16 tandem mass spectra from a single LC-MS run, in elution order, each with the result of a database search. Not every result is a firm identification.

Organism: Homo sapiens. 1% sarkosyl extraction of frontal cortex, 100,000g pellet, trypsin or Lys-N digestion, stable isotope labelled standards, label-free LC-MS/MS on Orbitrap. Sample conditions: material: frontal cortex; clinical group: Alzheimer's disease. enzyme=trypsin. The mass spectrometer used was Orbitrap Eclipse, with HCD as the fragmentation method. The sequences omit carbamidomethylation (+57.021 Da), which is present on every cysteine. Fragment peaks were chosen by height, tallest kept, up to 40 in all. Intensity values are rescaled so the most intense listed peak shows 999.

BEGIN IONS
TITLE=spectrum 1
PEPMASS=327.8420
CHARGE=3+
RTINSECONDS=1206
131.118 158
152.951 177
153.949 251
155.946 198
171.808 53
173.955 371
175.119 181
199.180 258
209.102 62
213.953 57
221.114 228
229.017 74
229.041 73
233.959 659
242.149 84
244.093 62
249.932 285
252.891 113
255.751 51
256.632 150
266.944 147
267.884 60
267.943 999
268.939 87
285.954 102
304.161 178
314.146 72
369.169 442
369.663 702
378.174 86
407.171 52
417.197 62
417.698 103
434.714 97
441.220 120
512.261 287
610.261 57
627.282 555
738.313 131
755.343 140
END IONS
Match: LLQDAHER
Est. probability: 0.99
Error: +0.2 ppm
Cleavages seen: 7 of 7
Observed mass: 980.504 Da
Explained peaks:
175.119  y1
199.180  a2
209.102  internal-AH
221.114  y3++
242.149  internal-LQ
244.093  internal-QD
256.632  y4++
304.161  y2
314.146  y5++
369.169  y6-H2O++
369.663  y6-NH3++
378.174  y6++
434.714  y7++
441.220  y3
512.261  y4
610.261  y5-NH3
627.282  y5
738.313  y6-NH3
755.343  y6

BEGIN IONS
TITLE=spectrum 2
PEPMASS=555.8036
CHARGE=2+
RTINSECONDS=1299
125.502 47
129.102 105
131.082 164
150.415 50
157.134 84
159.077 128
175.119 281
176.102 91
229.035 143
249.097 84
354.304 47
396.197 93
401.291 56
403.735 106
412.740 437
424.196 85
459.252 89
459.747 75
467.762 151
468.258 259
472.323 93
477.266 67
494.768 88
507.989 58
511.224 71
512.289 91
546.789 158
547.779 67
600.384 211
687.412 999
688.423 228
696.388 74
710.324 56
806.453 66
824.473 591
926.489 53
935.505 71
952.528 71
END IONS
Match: SAQHSQALLR
Est. probability: 0.99
Error: -1.4 ppm
Cleavages seen: 8 of 9
Source protein: Kelch-like protein 22 (KLHL22, Q53GT1)
Observed mass: 1109.593 Da
Explained peaks:
131.082  a2
159.077  b2
175.119  y1
396.197  a4
401.291  y3
403.735  y7-H2O++
412.740  y7++
424.196  b4
459.747  b9-H2O++
467.762  y8-H2O++
468.258  y8-NH3++
472.323  y4
511.224  b5
512.289  y9++
546.789  precursor-H2O++
600.384  y5
687.412  y6
710.324  b7
806.453  y7-H2O
824.473  y7
935.505  y8-NH3
952.528  y8

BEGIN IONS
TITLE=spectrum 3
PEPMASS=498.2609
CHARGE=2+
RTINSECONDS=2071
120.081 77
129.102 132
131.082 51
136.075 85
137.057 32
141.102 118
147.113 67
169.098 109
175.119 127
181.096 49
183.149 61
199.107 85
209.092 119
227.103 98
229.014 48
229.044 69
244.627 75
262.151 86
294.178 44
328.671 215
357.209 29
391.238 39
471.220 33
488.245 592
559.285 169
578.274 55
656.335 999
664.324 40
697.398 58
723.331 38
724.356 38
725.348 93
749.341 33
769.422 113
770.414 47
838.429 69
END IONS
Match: EPLPAPESR
Est. probability: 0.99
Error: -1.1 ppm
Cleavages seen: 6 of 8
Source protein: Serine/threonine-protein kinase 32C (STK32C, Q86UX6)
Observed mass: 994.507 Da
Explained peaks:
141.102  internal-PA-CO
169.098  internal-PA
175.119  y1
199.107  a2
209.092  b2-H2O
227.103  b2
244.627  y4++
262.151  y2
328.671  y6++
471.220  y4-NH3
488.245  y4
559.285  y5
656.335  y6
769.422  y7

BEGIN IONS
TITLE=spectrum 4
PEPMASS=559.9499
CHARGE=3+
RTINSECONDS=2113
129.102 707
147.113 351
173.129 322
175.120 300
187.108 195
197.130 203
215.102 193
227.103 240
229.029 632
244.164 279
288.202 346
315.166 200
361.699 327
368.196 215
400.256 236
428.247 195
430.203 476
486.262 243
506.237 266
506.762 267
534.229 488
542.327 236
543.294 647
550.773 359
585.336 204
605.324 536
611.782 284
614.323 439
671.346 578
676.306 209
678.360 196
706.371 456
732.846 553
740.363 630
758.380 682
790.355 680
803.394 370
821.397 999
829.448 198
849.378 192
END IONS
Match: RASDLAGSVDTGSAGSVK
Est. probability: 0.99
Error: -3.0 ppm
Cleavages seen: 9 of 17
Source protein: Caskin-1 (CASKIN1, Q8WXD9)
Observed mass: 1676.828 Da
Explained peaks:
129.102  y1-H2O
147.113  y1
187.108  y4-NH3++
215.102  internal-VD
315.166  internal-AGSV
430.203  b4
543.294  b5
605.324  y7
614.323  b6
671.346  b7
706.371  y8
740.363  b8-H2O
758.380  b8
803.394  y9-H2O
821.397  y9

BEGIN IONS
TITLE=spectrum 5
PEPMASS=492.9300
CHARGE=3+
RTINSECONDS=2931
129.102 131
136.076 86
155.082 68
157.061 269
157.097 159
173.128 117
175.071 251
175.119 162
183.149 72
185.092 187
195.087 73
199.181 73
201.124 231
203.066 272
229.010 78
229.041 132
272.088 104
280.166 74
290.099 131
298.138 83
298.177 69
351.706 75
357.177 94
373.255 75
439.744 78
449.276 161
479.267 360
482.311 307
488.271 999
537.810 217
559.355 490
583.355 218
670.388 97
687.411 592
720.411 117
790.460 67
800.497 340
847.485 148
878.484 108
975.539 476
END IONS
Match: SDSLVPGTHTPPIR
Est. probability: 0.99
Error: -3.4 ppm
Cleavages seen: 9 of 13
Source protein: Phosphatase and actin regulator 1 (PHACTR1, Q9C0D0)
Observed mass: 1475.768 Da
Explained peaks:
155.082  internal-PG
173.128  internal-SL-CO
175.071  a2
175.119  y1
201.124  internal-SL
203.066  b2
272.088  b3-H2O
290.099  b3
351.706  y6-H2O++
439.744  y8++
479.267  y9-H2O++
482.311  y4
488.271  y9++
537.810  y10++
583.355  y5
720.411  y6
878.484  y8
975.539  y9

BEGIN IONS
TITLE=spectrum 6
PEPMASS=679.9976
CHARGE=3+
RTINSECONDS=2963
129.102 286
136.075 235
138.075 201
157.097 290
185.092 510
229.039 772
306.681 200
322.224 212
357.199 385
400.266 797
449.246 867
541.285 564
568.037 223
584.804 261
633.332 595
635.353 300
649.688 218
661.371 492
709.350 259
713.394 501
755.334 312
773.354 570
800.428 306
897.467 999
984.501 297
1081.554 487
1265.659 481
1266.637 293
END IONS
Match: M(+15.99)GPSSSPIPSPSPSPTDPKR
Est. probability: 0.90
Error: -6.2 ppm
Cleavages seen: 8 of 19
Source protein: Protein kinase C gamma type (PRKCG, P05129)
Observed mass: 2036.971 Da
Explained peaks:
157.097  internal-PS-CO
185.092  internal-PS
357.199  y6++
400.266  y3
449.246  y8++
541.285  y10++
584.804  y11++
633.332  y12++
709.350  b8-CH4SO
713.394  y6
755.334  b8-H2O
773.354  b8
800.428  y7
897.467  y8
984.501  y9
1081.554  y10
1265.659  y12

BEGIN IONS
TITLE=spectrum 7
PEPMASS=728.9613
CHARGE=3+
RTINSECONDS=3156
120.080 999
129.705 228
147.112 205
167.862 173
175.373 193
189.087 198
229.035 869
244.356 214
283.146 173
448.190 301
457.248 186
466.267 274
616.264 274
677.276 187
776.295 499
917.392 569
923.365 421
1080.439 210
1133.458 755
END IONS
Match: TNREDCFESESEDEFYK
Est. probability: 0.90
Error: +1.4 ppm
Cleavages seen: 7 of 16
Source protein: G-protein coupled receptor-associated sorting protein 2 (GPRASP2, Q96D09)
Observed mass: 2183.862 Da
Explained peaks:
120.080  F immonium
147.112  y1
457.248  y3
616.264  b5
776.295  b6
917.392  y7
923.365  b7
1133.458  y9

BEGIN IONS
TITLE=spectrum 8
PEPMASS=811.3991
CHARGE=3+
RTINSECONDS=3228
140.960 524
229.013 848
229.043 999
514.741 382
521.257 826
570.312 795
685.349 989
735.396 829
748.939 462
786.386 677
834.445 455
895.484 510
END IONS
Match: RNWISENQEAQNQVTISASEK
Est. probability: 0.90
Error: +1.1 ppm
Cleavages seen: 6 of 20
Source protein: PEX5-related protein (PEX5L, Q8IYB4)
Observed mass: 2431.175 Da
Explained peaks:
514.741  b8++
521.257  y5
570.312  b4
735.396  y7
786.386  b6
834.445  y8

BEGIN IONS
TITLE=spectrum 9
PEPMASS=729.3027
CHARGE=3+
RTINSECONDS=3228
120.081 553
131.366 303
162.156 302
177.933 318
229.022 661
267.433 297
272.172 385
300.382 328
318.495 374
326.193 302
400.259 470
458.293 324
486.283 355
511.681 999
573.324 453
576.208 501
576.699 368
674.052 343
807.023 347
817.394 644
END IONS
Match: HSWHDEDDEAFDESPELK
Est. probability: 0.90
Error: -0.4 ppm
Cleavages seen: 5 of 17
Source protein: Protein piccolo (PCLO, Q9Y6V0)
Observed mass: 2184.886 Da
Explained peaks:
120.081  F immonium
486.283  y4
511.681  b8++
573.324  y5
576.208  b9++
817.394  y7

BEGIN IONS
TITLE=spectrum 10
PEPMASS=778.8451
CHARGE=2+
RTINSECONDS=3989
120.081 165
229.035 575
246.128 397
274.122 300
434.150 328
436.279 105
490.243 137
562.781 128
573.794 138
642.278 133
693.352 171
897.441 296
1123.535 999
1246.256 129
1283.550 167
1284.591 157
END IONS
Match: CLCPEGFSLSSSGR
Est. probability: 0.90
Error: -0.2 ppm
Cleavages seen: 4 of 13
Source protein: Fibrillin-1 (FBN1, P35555)
Observed mass: 1555.676 Da
Explained peaks:
120.081  F immonium
246.128  a2
274.122  b2
434.150  b3
693.352  y7
897.441  y9
1123.535  y11

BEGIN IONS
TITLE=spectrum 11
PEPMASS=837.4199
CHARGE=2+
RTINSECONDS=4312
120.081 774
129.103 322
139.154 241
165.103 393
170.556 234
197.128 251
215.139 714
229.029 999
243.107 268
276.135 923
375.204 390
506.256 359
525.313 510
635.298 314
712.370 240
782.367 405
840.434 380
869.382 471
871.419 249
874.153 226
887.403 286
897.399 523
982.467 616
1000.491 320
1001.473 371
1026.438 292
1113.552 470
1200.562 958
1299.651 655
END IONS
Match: FQVVSCIEGEPGPVR
Est. probability: 0.90
Error: +0.6 ppm
Cleavages seen: 6 of 14
Source protein: Katanin p80 WD40 repeat-containing subunit B1 (KATNB1, Q9BVA0)
Observed mass: 1672.825 Da
Explained peaks:
120.081  F immonium
276.135  b2
375.204  b3
525.313  y5
840.434  y8
1113.552  y10
1200.562  y11
1299.651  y12
Probable second peptide in the scan: EIETYHNLLEGGQEDFESSGAGK, charge 3, m/z 837.38; its peaks: y6 506.256, y7 635.298, y8 782.367, y9 897.399, y10 1026.438

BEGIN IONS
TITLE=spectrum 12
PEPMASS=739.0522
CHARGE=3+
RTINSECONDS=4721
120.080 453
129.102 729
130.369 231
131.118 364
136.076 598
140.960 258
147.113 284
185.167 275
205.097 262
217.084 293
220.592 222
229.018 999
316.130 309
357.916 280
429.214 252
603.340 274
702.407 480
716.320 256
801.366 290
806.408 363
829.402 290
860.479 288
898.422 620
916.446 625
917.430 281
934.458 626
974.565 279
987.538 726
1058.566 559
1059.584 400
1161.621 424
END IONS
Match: KQENSELSLQAGEVVDVIEK
Est. probability: 0.90
Error: -1.4 ppm
Cleavages seen: 8 of 19
Source protein: SH3 and PX domain-containing protein 2A (SH3PXD2A, Q5TCZ1)
Observed mass: 2214.135 Da
Explained peaks:
120.080  b2-H2O++
129.102  y1-H2O
147.113  y1
603.340  y5
702.407  y6
716.320  b6
829.402  b7
898.422  b8-H2O
916.446  b8
987.538  y9
1058.566  y10

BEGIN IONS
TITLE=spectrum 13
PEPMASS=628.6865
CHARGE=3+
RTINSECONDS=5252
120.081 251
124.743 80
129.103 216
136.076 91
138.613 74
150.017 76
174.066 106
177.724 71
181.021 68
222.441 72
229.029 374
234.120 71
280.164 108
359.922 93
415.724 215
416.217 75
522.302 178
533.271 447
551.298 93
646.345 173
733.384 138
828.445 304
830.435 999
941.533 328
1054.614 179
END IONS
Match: KLIGSVDDLLPSLPSSSR
Est. probability: 0.90
Error: +0.7 ppm
Cleavages seen: 6 of 17
Source protein: Protein-tyrosine kinase 2-beta (PTK2B, Q14289)
Observed mass: 1883.038 Da
Explained peaks:
415.724  y8++
533.271  y5
646.345  y6
733.384  y7
828.445  b8
830.435  y8
941.533  b9
1054.614  b10

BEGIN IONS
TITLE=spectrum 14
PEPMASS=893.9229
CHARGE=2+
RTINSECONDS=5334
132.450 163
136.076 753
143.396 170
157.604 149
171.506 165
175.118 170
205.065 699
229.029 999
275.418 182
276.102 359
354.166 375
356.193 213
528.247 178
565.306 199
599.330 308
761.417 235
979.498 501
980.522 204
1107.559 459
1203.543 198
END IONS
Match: (-17.03)-QLEYYQSQQASGFVR
Est. probability: 0.90
Error: -0.5 ppm
Cleavages seen: 5 of 14
Source protein: Protein ZNF365 (ZNF365, Q70YC5)
Observed mass: 1785.831 Da
Explained peaks:
136.076  Y immonium
175.118  y1
354.166  b3
565.306  y5
979.498  y9
1107.559  y10

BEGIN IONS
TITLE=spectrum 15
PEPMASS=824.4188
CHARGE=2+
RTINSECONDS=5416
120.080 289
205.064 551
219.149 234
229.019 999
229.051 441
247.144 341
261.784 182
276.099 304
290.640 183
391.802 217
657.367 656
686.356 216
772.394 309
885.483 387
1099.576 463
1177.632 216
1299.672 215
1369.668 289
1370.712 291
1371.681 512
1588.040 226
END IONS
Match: GSGFSLDVIDGPISQR
Est. probability: 0.90
Error: -2.0 ppm
Cleavages seen: 5 of 15
Source protein: Signal-induced proliferation-associated 1-like protein 1 (SIPA1L1, O43166)
Observed mass: 1646.823 Da
Explained peaks:
120.080  F immonium
657.367  y6
772.394  y7
885.483  y8
1099.576  y10
1299.672  y12

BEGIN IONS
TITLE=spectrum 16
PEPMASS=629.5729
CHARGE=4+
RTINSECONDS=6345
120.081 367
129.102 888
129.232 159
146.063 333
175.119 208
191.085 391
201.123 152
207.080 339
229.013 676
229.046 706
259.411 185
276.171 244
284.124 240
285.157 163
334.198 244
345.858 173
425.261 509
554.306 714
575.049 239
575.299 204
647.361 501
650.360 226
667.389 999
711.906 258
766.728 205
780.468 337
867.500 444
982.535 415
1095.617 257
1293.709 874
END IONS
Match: MSPDAM(+15.99)NALFKPTIDSIIEHLR
Est. probability: 0.45
Also possible: M(+15.99)SPDAMNALFKPTIDSIIEHLR (0.45)
Source protein: Heat shock 70 kDa protein 12A (HSPA12A, O43301)
Observed mass: 2514.262 Da
Explained peaks, taking the likeliest candidate:
120.081  F immonium
175.119  y1
191.085  a2
201.123  internal-SI
276.171  internal-FK
284.124  internal-PDA
334.198  y5++
425.261  y3
554.306  y4
647.361  y11++
650.360  y5-NH3
667.389  y5
780.468  y6
867.500  y7
982.535  y8
1095.617  y9
1293.709  y11